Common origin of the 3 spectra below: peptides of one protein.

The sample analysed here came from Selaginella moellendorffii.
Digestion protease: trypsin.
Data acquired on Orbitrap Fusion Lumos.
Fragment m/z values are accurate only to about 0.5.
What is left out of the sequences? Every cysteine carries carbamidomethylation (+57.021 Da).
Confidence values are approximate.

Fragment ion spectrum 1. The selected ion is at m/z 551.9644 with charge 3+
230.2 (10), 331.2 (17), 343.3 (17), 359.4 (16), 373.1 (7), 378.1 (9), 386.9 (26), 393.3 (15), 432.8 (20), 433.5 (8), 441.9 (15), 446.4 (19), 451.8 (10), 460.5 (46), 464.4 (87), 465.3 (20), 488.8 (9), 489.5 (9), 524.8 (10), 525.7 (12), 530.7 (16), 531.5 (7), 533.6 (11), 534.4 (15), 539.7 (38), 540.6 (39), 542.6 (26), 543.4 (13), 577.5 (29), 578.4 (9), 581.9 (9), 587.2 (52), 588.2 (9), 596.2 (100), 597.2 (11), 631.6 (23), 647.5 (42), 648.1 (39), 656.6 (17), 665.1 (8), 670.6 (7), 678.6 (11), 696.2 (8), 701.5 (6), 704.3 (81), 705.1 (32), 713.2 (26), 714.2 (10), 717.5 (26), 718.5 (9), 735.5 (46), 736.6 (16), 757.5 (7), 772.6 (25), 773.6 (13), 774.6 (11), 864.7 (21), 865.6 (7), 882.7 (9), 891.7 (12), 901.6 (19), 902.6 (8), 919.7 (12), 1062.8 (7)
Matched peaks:
393.3: y(3) +M(+15.99)AR
464.4: y(4) +A
577.5: y(5) +L
678.6: y(6) +T
735.5: y(7) +G
882.7: y(8) +F
441.9: y(8)++
534.4: y(10)++ +NA
656.6: y(12)++ +PF
713.2: y(13)++ +L
230.2: b(2) +TK
343.3: b(3) +L
701.5: b(6) +PFN
772.6: b(7) +A
386.9: b(7)++
919.7: b(8) +F
460.5: b(8)++
488.8: b(9)++ +G
539.7: b(10)++ +T
596.2: b(11)++ +L
631.6: b(12)++ +A
901.6: b(8)-H2O
696.2: b(13)-H2O++
587.2: b(11)-H2O++ or b(5)
465.3: y(4) M+1
578.4: y(5) M+1
736.6: y(7) M+1
773.6: b(7) M+1
ID: TKLPFNAFGTLAM(+15.99)AR
ID confidence: 99%

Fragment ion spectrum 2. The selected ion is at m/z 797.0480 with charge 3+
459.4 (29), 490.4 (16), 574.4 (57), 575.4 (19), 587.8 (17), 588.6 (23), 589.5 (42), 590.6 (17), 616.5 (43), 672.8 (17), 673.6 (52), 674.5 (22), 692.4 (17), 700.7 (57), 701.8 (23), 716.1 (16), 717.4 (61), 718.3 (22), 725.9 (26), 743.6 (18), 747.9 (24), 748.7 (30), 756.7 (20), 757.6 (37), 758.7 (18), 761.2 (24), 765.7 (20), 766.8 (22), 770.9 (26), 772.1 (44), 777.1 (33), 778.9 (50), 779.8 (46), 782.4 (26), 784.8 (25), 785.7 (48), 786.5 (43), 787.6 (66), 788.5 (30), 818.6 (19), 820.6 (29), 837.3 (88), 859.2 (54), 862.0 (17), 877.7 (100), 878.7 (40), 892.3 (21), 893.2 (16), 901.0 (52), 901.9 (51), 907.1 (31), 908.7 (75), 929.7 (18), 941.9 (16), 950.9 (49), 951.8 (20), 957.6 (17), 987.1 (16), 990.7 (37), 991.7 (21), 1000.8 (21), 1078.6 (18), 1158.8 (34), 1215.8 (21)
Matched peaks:
459.4: y(5)
574.4: y(6) +D
673.6: y(7) +V
820.6: y(8) +F
877.7: y(9) +G
587.8: y(12)++ +PAE
616.5: y(13)++ +G
700.7: y(15)++ +PA
837.3: y(18)++ +TGD
901.0: y(19)++ +Q
950.9: y(20)++ +V
490.4: b(5)
589.5: b(6) +V
717.4: b(7) +Q
818.6: b(8) +T
990.7: b(10) +GD
1158.8: b(12) +PA
1215.8: b(13) +G
785.7: b(17)++
859.2: b(18)++ +F
908.7: b(19)++ +V
575.4: y(6) M+1
590.6: b(6) M+1
674.5: y(7) M+1
718.3: b(7) M+1
878.7: y(9) M+1
991.7: b(10) M+1
ID: ADGFVVQTGDPAGPAEGFVDPGTGK
ID confidence: 99%

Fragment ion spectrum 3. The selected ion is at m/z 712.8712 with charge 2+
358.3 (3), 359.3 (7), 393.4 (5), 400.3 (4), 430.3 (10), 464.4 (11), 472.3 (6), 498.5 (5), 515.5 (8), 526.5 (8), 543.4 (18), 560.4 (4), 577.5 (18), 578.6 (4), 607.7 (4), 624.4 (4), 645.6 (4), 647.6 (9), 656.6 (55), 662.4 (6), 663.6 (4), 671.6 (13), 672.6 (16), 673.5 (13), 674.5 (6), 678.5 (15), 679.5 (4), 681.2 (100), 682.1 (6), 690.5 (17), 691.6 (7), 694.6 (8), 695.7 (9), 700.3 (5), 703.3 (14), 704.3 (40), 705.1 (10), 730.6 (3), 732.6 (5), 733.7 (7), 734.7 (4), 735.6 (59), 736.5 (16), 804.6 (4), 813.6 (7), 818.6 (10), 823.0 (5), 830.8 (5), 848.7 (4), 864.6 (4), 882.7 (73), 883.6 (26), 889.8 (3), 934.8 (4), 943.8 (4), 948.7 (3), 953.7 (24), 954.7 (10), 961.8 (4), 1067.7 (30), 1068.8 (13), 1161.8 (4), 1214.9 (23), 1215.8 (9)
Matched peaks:
393.4: y(3) +M(+15.99)AR
464.4: y(4) +A
577.5: y(5) +L
678.5: y(6) +T
735.6: y(7) +G
882.7: y(8) +F
953.7: y(9) +A
1067.7: y(10) +N
1214.9: y(11) +F
656.6: y(12)++ +P
358.3: b(3) +LPF
472.3: b(4) +N
543.4: b(5) +A
690.5: b(6) +F
848.7: b(8) +GT
961.8: b(9) +L
560.4: y(5)-NH3
864.6: y(8)-H2O
647.6: y(12)-H2O++
526.5: b(5)-NH3
672.6: b(6)-H2O
730.6: b(7)-NH3
943.8: b(9)-H2O
1161.8: b(11)-H2O
515.5: a(5)
704.3: parent-H2O++
578.6: y(5) M+1
679.5: y(6) M+1
691.6: b(6) M+1
736.5: y(7) M+1
883.6: y(8) M+1
954.7: y(9) M+1
1068.8: y(10) M+1
1215.8: y(11) M+1
ID: LPFNAFGTLAM(+15.99)AR
ID confidence: 99%

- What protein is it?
  peptidylprolyl isomerase (SELMODRAFT_413851, D8RQF0).

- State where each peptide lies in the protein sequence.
  ADGFVVQTGDPAGPAEGFVDPGTGK (552-576), TKLPFNAFGTLAMAR (608-622), LPFNAFGTLAMAR (610-622).

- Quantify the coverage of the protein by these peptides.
  Covered residues: 40/643 (6%).